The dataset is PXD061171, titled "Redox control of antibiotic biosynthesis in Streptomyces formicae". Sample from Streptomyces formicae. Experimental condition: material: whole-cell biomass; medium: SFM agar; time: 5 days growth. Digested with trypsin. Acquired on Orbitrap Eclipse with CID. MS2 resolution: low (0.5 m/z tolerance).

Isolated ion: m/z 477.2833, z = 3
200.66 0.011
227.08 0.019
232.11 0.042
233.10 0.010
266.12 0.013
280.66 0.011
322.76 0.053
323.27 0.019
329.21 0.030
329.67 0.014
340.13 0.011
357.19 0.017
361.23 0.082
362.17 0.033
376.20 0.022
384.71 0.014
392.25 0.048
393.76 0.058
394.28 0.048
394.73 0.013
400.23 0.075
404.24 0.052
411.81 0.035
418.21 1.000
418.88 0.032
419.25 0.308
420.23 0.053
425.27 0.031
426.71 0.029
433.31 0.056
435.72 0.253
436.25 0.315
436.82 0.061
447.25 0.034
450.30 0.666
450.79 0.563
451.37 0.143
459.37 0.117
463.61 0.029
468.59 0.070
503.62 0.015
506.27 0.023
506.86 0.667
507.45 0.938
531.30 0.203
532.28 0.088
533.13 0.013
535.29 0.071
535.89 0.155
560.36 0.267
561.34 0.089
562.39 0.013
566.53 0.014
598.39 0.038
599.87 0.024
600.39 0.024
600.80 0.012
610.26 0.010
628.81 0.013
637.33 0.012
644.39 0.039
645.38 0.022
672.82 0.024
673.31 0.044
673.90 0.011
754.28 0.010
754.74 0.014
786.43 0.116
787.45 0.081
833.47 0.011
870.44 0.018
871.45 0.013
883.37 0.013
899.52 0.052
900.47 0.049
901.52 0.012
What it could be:
#1 [TMTpro]-AALPELLGEGR	almost certain, 99%
Theoretical neutral mass: 1428.8261 Da; Explained intensity: 50%; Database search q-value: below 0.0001; Measured neutral mass: 1428.828 Da
Peak annotations:
  418.21 y4
  506.86 b7++
  450.30 b6++
  560.36 b3
  435.72 y8++
  531.30 y5
  786.43 b5
  561.34 b3 isotope
  532.28 y5 isotope
  361.23 y3
  400.23 y4-H2O
  393.76 b5++
  322.76 y6++
  899.52 b6
  232.11 y2
  644.39 y6
  447.25 b2
  599.87 b9++
  376.20 b1